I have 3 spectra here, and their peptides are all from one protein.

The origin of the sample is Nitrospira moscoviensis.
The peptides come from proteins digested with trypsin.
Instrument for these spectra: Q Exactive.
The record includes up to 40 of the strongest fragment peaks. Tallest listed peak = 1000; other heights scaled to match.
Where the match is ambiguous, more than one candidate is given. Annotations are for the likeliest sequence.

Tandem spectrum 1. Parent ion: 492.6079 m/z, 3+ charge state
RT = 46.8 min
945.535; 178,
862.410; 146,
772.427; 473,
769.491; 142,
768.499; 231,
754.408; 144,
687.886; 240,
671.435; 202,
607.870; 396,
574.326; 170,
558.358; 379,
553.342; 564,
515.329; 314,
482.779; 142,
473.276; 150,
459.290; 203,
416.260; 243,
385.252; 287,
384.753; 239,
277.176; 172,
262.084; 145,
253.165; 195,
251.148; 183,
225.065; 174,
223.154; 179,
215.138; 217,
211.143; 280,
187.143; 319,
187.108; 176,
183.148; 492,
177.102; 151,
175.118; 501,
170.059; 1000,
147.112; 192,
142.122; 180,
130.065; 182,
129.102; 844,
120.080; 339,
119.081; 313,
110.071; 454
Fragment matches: 175.12 [y(1) +R]; 416.26 [y(3) +QL]; 515.33 [y(4) +V]; 945.54 [y(8)]; 473.28 [y(8)^2]; 607.87 [y(10)^2 +IR]; 687.89 [y(11)^2 +C(cam)]; 262.08 [b(2) +TC(cam)]; 862.41 [b(7)]
Proposed sequence: TC(cam)IRPYAVVQLR, 99%

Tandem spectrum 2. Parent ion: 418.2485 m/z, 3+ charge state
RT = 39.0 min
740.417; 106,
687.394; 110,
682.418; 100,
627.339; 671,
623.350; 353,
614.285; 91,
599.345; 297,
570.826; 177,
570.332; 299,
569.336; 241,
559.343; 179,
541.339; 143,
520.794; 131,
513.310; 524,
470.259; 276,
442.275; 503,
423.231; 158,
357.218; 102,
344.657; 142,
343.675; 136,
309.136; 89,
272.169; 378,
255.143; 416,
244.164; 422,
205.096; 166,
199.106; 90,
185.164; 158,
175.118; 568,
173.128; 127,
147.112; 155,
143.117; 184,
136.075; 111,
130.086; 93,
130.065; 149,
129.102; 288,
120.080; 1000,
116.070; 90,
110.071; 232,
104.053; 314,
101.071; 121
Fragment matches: 175.12 [y(1) +R]; 272.17 [y(2) +P]; 442.28 [y(4) +GI]; 513.31 [y(5) +A]; 520.79 [y(9)^2]; 570.33 [y(10)^2 +V]; 627.34 [b(5)]; 740.42 [b(6) +I]; 255.14 [y(2)-17]; 185.16 [a(2)]; 599.35 [a(5)]
Proposed sequence: IVREEIAGIPR, 99%

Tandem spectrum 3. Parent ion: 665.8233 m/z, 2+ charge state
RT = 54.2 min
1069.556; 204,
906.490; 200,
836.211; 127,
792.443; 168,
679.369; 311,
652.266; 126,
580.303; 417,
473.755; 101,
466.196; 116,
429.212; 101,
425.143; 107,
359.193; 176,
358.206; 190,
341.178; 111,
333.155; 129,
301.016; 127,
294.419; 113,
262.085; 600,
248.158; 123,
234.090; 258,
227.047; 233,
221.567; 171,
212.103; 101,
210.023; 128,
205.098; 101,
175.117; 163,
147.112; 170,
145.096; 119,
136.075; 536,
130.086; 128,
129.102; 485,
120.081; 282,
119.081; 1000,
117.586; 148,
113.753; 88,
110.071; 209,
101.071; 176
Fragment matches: 147.11 [y(1) +K]; 248.16 [y(2) +T]; 580.30 [y(5) +GFQ]; 679.37 [y(6) +V]; 792.44 [y(7) +L]; 906.49 [y(8) +N]; 1069.56 [y(9) +Y]; 262.09 [b(2) +TC(cam)]; 425.14 [b(3) +Y]; 652.27 [b(5) +NL]; 129.10 [y(1)-18]; 130.09 [y(1)-17]; 358.21 [y(3)-18]; 359.19 [y(3)-17]; 234.09 [a(2)]; 333.16 [internal GFQ]; 101.07 [immonium Q]; 120.08 [immonium F]; 136.08 [immonium Y]
Proposed sequence: TC(cam)YNLVGFQTK, 99%

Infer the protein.
Methylenetetrahydrofolate--tRNA-(uracil-5-)-methyltransferase TrmFO (trmFO, A0A0K2G6Q1).

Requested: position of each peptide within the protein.
IVREEIAGIPR (117-127), TCIRPYAVVQLR (255-266), TCYNLVGFQTK (273-283).

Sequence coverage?
8% (34 of 438 residues).